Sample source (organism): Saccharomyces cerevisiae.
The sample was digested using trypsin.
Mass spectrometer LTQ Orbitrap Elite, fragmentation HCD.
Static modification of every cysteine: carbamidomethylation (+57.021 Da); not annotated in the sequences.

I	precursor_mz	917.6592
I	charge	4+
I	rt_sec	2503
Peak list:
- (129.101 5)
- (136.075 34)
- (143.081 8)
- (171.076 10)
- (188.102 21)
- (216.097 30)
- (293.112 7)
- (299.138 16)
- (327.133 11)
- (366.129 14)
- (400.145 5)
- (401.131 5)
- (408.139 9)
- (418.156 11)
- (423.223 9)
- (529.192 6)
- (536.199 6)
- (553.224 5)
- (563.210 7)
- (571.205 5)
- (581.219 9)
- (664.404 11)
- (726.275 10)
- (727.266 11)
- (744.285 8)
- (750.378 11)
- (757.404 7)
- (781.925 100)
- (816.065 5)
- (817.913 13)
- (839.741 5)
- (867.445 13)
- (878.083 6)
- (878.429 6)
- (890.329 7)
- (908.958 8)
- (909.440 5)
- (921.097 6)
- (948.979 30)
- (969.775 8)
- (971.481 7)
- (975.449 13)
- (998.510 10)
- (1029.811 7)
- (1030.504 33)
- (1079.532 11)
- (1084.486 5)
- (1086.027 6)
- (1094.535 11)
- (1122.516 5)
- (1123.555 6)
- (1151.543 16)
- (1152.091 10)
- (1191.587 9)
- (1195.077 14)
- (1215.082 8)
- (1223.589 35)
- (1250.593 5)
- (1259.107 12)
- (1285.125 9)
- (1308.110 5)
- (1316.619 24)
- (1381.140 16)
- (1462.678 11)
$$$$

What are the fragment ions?
423.22 -> y3 +FEK, 664.40 -> y5 +KI, 817.91 -> y13++, 867.45 -> y14++ +V, 948.98 -> y15++ +Y, 1030.50 -> y16++ +Y, 1094.54 -> y17++ +Q, 1195.08 -> y19++ +SN, 1223.59 -> y20++ +G, 816.07 -> y20+++, 1259.11 -> y21++ +A, 839.74 -> y21+++, 1316.62 -> y22++ +D, 878.08 -> y22+++, 1381.14 -> y23++ +E, 921.10 -> y23+++, 1462.68 -> y24++ +Y, 975.45 -> y24+++, 1029.81 -> y25+++ +Y, 216.10 -> b2 +NT, 418.16 -> b4 +SD, 581.22 -> b5 +Y, 744.29 -> b6 +Y, 129.10 -> y1-H2O, 998.51 -> y16-CH4SO++, 1086.03 -> y17-NH3++, 1191.59 -> y20-CH4SO++, 1215.08 -> y20-NH3++, 1250.59 -> y21-NH3++, 1308.11 -> y22-NH3++, 400.15 -> b4-H2O, 401.13 -> b4-NH3, 563.21 -> b5-H2O, 726.28 -> b6-H2O, 890.33 -> b7-NH3, 188.10 -> a2, 553.22 -> a5, 293.11 -> int. YE, 299.14 -> int. YY-CO, 327.13 -> int. YY, 366.13 -> int. SDY, 408.14 -> int. YED, 529.19 -> int. SDYY, 571.21 -> int. YYED, 136.08 -> immonium Y

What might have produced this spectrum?
NTSDYYYEDAGSNQYYVTQHDKM(+15.99)VDKIFEK
Match confidence: firm, 99%
Alternative assignments: none in contention

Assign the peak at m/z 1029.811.
It is y25+++ at m/z 1029.811: the last 25 residues (YYEDAGSNQYYVTQHDKMVDKIFEK), charge 3+.

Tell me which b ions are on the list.
b2, b4, b5 and b6.